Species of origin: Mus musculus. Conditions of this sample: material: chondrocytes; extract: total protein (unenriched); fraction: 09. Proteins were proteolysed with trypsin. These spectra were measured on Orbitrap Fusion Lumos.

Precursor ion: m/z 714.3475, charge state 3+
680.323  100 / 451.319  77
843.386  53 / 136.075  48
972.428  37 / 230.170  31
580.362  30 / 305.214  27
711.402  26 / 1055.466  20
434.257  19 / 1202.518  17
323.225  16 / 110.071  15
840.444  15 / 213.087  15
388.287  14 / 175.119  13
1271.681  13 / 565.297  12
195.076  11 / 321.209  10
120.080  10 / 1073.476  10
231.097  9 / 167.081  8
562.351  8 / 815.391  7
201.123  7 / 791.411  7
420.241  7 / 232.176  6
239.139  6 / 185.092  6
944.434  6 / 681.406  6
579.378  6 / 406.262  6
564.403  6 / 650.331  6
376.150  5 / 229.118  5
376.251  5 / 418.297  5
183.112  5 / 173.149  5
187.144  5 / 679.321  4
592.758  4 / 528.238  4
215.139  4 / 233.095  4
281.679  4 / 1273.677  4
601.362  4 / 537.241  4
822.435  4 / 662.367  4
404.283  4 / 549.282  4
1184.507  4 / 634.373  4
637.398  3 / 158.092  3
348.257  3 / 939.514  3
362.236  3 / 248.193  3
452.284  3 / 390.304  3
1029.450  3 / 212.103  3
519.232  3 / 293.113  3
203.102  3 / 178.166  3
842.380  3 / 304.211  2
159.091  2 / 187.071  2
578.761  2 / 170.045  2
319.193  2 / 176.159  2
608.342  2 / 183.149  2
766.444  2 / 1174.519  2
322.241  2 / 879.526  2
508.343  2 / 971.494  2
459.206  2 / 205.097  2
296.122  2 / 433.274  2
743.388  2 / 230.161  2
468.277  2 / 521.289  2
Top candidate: [+304.2071]-EMDYETEVEMEK[+304.2071], 99%
Molecular formula: C79[13C]14H147N15[15N]4O33S2 | Theoretical neutral mass: 2140.0201 Da | Precursor error: +0.3 ppm | Explained intensity: 62% | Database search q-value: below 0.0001 | Order taken from the database: none
Ion assignments: y1 at 451.319, y2 at 580.362, y3 at 711.402, y4 at 840.444, y5 at 939.514, b1 at 434.257, b2 at 565.297, b3 at 680.323, b4 at 843.386, b5 at 972.428, b6 at 1073.476, b7 at 1202.518, y2-H2O at 562.351, y2-H2O^2 at 281.679, y4-H2O at 822.435, b6-H2O at 1055.466, b7-H2O at 1184.507, a1 at 406.262, a4 at 815.391, a5 at 944.434, a7 at 1174.519, int EV-CO at 201.123, int ET-CO at 203.102, int ET-H2O at 213.087, int EV at 229.118, int ET at 231.097, int YE at 293.113, int ETEV at 459.206, imm Y at 136.075, whole tag at 305.214